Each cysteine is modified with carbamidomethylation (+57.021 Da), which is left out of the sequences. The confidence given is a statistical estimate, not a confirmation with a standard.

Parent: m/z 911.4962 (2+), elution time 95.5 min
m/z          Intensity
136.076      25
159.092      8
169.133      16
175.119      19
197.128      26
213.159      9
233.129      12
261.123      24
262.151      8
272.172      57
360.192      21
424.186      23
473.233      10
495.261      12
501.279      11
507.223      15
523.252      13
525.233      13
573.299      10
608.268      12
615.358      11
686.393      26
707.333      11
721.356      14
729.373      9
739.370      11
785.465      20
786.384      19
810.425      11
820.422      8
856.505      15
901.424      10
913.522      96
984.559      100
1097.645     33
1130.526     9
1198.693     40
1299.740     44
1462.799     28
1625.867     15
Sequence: VPYYTTLAGAVAAAQGIR (99%)
Elemental formula: C83H132N22O24; Precursor mass error: -0.3 ppm; Bond coverage: 12 of 17; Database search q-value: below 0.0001; From protein: Carbamoyl phosphate synthase large chain (carB, A0A3G8M6W3); Position in protein: 1073-1090; Precursor neutral mass: 1820.978 Da
Peak identities:
mz,ion
984.559,y11
913.522,y10
1299.740,y14
1198.693,y13
1097.645,y12
1462.799,y15
197.128,b2
686.393,y7
136.076,Imm-Y
261.123,internal PY
424.186,internal PYY
360.192,b3
785.465,y8
175.119,y1
169.133,a2
1625.867,y16
856.505,y9
523.252,b4
525.233,internal PYYT
233.129,internal PY-28
495.261,a4
739.370,internal PYYTTL
615.358,y6
820.422,b7-18

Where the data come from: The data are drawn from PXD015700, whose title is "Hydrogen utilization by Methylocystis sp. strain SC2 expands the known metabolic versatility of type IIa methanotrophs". The sample derives from Methylocystis hydrogenophila. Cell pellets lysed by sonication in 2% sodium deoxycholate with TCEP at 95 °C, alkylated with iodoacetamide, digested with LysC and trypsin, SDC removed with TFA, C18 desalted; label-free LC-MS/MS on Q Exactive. Proteins were proteolysed with trypsin. The data come from Q Exactive.